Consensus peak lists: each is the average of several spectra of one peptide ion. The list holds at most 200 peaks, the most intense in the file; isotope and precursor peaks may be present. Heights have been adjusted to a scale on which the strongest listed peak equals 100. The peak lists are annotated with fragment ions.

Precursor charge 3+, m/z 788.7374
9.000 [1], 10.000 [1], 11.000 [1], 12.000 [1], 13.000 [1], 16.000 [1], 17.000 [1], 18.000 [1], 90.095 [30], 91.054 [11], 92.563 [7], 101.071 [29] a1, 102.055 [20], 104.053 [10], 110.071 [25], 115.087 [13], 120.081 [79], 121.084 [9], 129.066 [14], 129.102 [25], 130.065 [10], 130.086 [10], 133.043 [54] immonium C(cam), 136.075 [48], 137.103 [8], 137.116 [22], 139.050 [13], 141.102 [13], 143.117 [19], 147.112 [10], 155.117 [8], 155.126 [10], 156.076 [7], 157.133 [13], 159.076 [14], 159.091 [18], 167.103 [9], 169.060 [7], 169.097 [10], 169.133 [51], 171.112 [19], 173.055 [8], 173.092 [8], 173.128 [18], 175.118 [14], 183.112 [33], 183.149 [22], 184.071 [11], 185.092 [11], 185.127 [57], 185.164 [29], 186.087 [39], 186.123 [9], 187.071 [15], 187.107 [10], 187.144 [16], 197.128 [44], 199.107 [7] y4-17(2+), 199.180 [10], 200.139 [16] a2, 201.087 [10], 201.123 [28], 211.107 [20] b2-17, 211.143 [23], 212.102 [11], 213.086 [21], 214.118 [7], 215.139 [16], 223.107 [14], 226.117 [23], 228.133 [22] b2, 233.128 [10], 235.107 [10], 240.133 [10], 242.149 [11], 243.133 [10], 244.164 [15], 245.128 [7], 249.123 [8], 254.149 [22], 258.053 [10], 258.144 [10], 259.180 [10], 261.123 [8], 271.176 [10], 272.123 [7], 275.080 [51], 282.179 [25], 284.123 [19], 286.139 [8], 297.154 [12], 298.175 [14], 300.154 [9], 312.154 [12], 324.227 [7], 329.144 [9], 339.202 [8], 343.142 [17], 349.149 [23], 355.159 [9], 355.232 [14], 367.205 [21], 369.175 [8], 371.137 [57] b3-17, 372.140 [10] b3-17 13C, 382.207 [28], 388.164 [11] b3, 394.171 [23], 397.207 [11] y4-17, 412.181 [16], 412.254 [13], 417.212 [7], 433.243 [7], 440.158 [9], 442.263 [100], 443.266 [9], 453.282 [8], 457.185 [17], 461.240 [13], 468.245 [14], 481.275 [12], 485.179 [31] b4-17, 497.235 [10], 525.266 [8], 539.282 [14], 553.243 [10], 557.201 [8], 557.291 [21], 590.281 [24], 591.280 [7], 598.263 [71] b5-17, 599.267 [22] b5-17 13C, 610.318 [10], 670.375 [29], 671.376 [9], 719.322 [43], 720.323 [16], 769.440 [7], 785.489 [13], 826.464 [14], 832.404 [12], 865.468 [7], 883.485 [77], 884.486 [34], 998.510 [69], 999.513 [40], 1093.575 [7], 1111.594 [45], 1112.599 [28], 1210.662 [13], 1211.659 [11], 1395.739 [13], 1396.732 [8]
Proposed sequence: QVC[Carbamidomethyl]NLADPVGQVIDGGVLDSGLR[Dehydrated]
Est. probability: 0.60
Lower-ranked matches: something unlisted, probability 0.40

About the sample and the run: Source species: Escherichia coli. Tandem mass spectra were obtained by HCD.